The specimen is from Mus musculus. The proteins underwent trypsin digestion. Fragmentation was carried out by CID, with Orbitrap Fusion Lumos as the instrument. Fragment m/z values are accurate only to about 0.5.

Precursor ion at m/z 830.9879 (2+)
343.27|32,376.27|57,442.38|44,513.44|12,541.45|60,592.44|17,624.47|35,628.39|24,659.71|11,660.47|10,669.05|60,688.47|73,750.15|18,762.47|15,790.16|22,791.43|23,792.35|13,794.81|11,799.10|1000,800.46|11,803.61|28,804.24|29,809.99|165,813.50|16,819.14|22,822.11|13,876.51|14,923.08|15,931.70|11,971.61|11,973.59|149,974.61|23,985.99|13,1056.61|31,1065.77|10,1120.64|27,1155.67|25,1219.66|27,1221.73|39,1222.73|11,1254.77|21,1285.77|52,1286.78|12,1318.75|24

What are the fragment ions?
343.27: b1 | 376.27: y1 | 442.38: b2 | 513.44: a3 | 541.45: b3 | 762.47: y5 | 973.59: y8 | 974.61: y8 M+1 | 1120.64: y9 | 1219.66: y10 | 1285.77: b11 | 1286.78: b11 M+1 | 1318.75: y11

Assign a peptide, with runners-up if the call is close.
[TMT6plex]-IVVM[Oxidation]PGGGITDK[TMT6plex], probability 0.99

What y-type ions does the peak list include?
y1, y5, y8, y9, y10 and y11.

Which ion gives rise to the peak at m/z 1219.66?
Ion: y10. m/z: 1219.66. Corresponds to the last 10 residues (VMPGGGITDK), charge 1+.

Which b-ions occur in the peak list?
b1, b2, b3 and b11.